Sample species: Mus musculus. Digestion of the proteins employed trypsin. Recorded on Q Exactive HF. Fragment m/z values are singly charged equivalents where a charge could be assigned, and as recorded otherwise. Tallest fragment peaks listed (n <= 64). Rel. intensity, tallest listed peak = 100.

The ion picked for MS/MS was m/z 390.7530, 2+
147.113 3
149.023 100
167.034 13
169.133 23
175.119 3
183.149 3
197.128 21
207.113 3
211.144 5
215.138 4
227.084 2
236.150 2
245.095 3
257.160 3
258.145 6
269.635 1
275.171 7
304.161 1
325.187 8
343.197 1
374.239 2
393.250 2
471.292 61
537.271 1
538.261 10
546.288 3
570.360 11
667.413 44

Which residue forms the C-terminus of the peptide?
Residue: lysine (K).

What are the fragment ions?
147.113: y1, 275.171: y2, 374.239: y3, 471.292: y4, 236.150: y4++, 570.360: y5, 667.413: y6, 211.144: b2, 257.160: y2-H2O, 258.145: y2-NH3, 183.149: a2, 169.133: int PV-CO, 197.128: int PV, 325.187: int PVQ, 393.250: int PVPV

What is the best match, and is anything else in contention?
IPVPVQK (prob. 0.99)

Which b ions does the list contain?
b2.

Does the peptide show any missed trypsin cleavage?
Missed cleavages: none.